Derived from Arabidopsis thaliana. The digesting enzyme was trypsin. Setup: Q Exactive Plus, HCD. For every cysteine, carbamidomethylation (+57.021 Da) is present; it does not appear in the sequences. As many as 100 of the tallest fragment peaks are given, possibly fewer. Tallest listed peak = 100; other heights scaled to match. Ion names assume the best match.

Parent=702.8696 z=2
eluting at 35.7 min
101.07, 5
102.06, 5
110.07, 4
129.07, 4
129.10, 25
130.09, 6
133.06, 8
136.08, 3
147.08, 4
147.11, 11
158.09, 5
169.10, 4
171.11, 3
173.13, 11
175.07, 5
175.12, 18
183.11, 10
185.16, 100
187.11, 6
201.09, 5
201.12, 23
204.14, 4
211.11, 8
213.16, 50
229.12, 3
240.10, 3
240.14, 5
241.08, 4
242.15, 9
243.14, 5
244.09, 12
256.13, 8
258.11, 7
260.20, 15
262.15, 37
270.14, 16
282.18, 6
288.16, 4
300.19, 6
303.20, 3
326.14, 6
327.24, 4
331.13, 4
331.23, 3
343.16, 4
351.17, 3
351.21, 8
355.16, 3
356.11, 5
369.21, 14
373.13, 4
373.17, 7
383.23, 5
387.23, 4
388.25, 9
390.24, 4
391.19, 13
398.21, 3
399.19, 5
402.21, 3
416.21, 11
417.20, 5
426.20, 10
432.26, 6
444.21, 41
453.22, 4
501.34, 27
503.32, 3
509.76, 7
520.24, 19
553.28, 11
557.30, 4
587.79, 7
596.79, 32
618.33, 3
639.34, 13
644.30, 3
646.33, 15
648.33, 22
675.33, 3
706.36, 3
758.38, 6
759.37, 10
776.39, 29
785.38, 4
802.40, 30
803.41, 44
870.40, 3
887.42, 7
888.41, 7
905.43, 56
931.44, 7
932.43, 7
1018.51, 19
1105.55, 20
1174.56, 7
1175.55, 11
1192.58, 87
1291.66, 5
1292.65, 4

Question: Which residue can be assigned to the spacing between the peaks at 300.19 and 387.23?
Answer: Gap 87.04: serine (S), residue mass 87.03.

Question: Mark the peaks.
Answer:
y1 +R	175.12
y2 +S	262.15
y3 +E	391.19
y4 +E	520.24
y5 +K	648.33
y6 +Q	776.39
y7 +E	905.43
y7^2	453.22
y8 +I	1018.51
y8^2	509.76
y9 +S	1105.55
y9^2	553.28
y10 +S	1192.58
y10^2	596.79
y11 +V	1291.66
y11^2	646.33
b2 +IV	213.16
b3 +S	300.19
b4 +S	387.23
y1-NH3	158.09
y6-H2O	758.38
y6-NH3	759.37
y7-H2O	887.42
y7-NH3	888.41
y7-H2O^2	444.21
y10-H2O	1174.56
y10-NH3	1175.55
y10-H2O^2	587.79
b3-H2O	282.18
b4-H2O	369.21
a2	185.16
internal SS-CO	147.08
internal VS-H2O	169.10
internal SI-CO	173.13
internal SS	175.07
internal SI-H2O	183.11
internal VS	187.11
internal SI	201.12
internal EQ-H2O	240.10
internal IE	243.14
internal EQ	258.11
internal SSI-H2O	270.14
internal SSI	288.16
internal SSIE	417.20
imm Q	101.07
imm E	102.06

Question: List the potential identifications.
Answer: IVSSIEQKEESR
How sure: 0.99